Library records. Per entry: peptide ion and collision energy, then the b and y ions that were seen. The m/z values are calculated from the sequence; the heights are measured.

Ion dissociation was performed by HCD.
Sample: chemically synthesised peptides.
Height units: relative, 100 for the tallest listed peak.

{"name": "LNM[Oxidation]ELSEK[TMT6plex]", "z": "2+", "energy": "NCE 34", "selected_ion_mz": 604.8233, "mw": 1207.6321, "data": [[228.134, 12, "b2"], [375.170, 10, "b3"], [376.276, 26, "y1"], [417.742, 2, "y5++"], [491.260, 8, "y6++"], [504.212, 14, "b4"], [505.318, 25, "y2"], [548.281, 3, "y7++"], [592.350, 100, "y3"], [617.296, 3, "b5"], [705.434, 38, "y4"], [834.477, 24, "y5"], [981.512, 4, "y6"]]}

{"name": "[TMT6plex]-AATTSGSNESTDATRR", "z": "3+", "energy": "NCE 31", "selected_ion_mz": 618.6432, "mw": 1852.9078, "data": [[166.114, 1, "y2++"], [175.119, 18, "y1"], [252.156, 85, "y4++"], [301.207, 5, "b1"], [309.670, 3, "y5++"], [360.193, 3, "y6++"], [372.244, 3, "b2"], [403.709, 24, "y7++"], [468.231, 3, "y8++"], [473.292, 4, "b3"], [503.305, 2, "y4"], [525.252, 7, "y9++"], [568.768, 2, "y10++"], [574.340, 5, "b4"], [597.279, 3, "y11++"], [618.332, 100, "y5"], [640.795, 2, "y12++"], [661.372, 5, "b5"], [691.319, 2, "y13++"], [718.393, 6, "b6"], [719.379, 3, "y6"], [741.843, 2, "y14++"], [777.361, 6, "y15++"], [805.425, 5, "b7"], [806.411, 3, "y7"], [840.405, 13, "b15++"], [1048.511, 4, "b9"], [1049.497, 2, "y9"]]}

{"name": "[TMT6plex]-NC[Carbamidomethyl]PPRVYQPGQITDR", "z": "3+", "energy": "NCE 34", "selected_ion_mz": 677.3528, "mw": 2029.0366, "data": [[175.119, 100, "y1"], [290.146, 3, "y2"], [344.213, 12, "b1"], [391.194, 5, "y3"], [393.709, 9, "y7++"], [427.729, 18, "b5++"], [477.263, 4, "b6++"], [504.244, 26, "b2"], [558.795, 7, "b7++"], [601.297, 3, "b3"], [622.824, 36, "b8++"], [632.336, 2, "y5"], [666.855, 1, "y11++"], [689.358, 6, "y6"], [699.861, 13, "b10++"], [715.381, 3, "y12++"], [763.907, 44, "y13++"], [786.410, 35, "y7"], [820.432, 10, "b12++"], [843.923, 6, "y14++"], [870.956, 4, "b13++"], [914.469, 5, "y8"], [928.470, 33, "b14++"], [1077.532, 5, "y9"], [1176.601, 4, "y10"], [1244.641, 1, "b8"]]}

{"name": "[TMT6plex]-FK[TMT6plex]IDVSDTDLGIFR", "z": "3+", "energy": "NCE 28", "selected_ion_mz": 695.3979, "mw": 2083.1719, "data": [[175.119, 13, "y1"], [322.187, 2, "y2"], [367.752, 8, "b2++"], [377.239, 4, "b1"], [424.294, 6, "b3++"], [481.807, 100, "b4++"], [492.293, 4, "y4"], [531.342, 9, "b5++"], [574.858, 5, "b6++"], [605.377, 52, "y5"], [632.371, 30, "b7++"], [682.895, 3, "b8++"], [720.404, 3, "y6"], [740.408, 65, "b9++"], [796.950, 6, "b10++"], [821.452, 16, "y7"], [825.461, 29, "b11++"], [854.478, 5, "y13++"], [882.003, 7, "b12++"], [936.479, 4, "y8"], [955.537, 5, "b13++"], [962.608, 2, "b4"], [1023.511, 9, "y9"], [1122.579, 32, "y10"], [1237.606, 6, "y11"], [1350.690, 3, "y12"]]}

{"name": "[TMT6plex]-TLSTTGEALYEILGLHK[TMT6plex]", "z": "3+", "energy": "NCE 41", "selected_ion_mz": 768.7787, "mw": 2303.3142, "data": [[257.171, 51, "y2++"], [313.713, 3, "y3++"], [331.218, 13, "b1"], [342.224, 11, "y4++"], [376.276, 100, "y1"], [398.766, 15, "y5++"], [444.302, 18, "b2"], [513.335, 90, "y2"], [531.334, 20, "b3"], [626.419, 17, "y3"], [632.382, 20, "b4"], [683.440, 64, "y4"], [733.429, 30, "b5"], [790.451, 28, "b6"], [796.524, 33, "y5"], [909.608, 12, "y6"], [919.493, 65, "b7"], [990.531, 94, "b8"], [1038.651, 6, "y7"], [1103.615, 43, "b9"], [1201.714, 5, "y8"], [1266.678, 7, "b10"], [1395.720, 6, "b11"]]}

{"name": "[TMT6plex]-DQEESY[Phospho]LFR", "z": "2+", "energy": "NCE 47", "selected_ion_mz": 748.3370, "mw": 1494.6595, "data": [[175.119, 100, "y1"], [322.187, 21, "y2"], [345.197, 71, "b1"], [435.271, 8, "y3"], [473.256, 33, "b2"], [602.298, 40, "b3"], [678.301, 2, "y4"], [731.341, 42, "b4"], [765.333, 11, "y5"], [818.373, 36, "b5"], [1061.403, 4, "b6"]]}

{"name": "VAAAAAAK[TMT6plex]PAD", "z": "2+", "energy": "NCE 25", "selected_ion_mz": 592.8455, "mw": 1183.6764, "data": [[171.113, 14, "b2"], [242.150, 29, "b3"], [302.135, 100, "y3"], [313.187, 28, "b4"], [384.224, 26, "b5"], [442.282, 50, "b8++"], [455.261, 23, "b6"], [507.793, 6, "y9++"], [526.298, 8, "b7"], [659.393, 39, "y4"], [730.430, 39, "y5"], [801.467, 47, "y6"], [872.504, 17, "y7"], [883.556, 83, "b8"], [943.541, 8, "y8"], [1014.578, 8, "y9"]]}

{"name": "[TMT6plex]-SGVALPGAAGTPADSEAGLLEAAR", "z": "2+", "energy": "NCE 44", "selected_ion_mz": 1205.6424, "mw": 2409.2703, "data": [[175.119, 21, "y1"], [246.156, 4, "y2"], [317.202, 27, "b1"], [374.224, 59, "b2"], [446.236, 3, "y4"], [473.292, 100, "b3"], [544.329, 86, "b4"], [559.320, 3, "y5"], [657.413, 23, "b5"], [672.404, 2, "y6"], [729.425, 5, "y7"], [800.462, 15, "y8"], [811.488, 4, "b7"], [882.525, 3, "b8"], [929.505, 2, "y9"], [953.562, 2, "b9"], [1010.583, 1, "b10"], [1016.537, 33, "y10"], [1111.631, 1, "b11"], [1131.564, 2, "y11"], [1202.601, 2, "y12"], [1299.654, 8, "y13"], [1457.723, 2, "y15"], [1753.871, 3, "y19"]]}

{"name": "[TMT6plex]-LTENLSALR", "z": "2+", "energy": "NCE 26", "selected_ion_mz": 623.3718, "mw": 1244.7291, "data": [[175.119, 100, "y1"], [288.203, 4, "y2"], [343.254, 50, "b1"], [444.302, 11, "b2"], [446.272, 7, "y4"], [559.356, 4, "y5"], [573.345, 34, "b3"], [673.399, 32, "y6"], [687.387, 25, "b4"], [800.472, 23, "b5"], [802.442, 14, "y7"], [887.504, 34, "b6"], [903.489, 66, "y8"], [958.541, 59, "b7"], [1071.625, 55, "b8"]]}

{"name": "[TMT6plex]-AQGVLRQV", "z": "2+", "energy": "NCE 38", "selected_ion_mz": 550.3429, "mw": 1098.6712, "data": [[118.086, 4, "y1"], [246.145, 12, "y2"], [301.207, 33, "b1"], [402.246, 8, "y3"], [427.774, 96, "b6++"], [429.266, 19, "b2"], [486.287, 35, "b3"], [491.803, 15, "b7++"], [515.330, 8, "y4"], [585.356, 100, "b4"], [614.398, 4, "y5"], [671.420, 21, "y6"], [698.440, 48, "b5"], [799.478, 29, "y7"], [854.541, 4, "b6"]]}

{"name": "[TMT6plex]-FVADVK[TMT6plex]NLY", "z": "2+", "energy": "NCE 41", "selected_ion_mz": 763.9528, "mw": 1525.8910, "data": [[377.239, 56, "b1"], [476.307, 29, "b2"], [547.344, 16, "b3"], [559.852, 9, "b6++"], [616.874, 23, "b7++"], [662.371, 100, "b4"], [673.416, 5, "b8++"], [761.440, 20, "b5"], [766.466, 17, "y4"], [865.534, 25, "y5"], [980.561, 9, "y6"], [1051.599, 11, "y7"], [1150.667, 12, "y8"]]}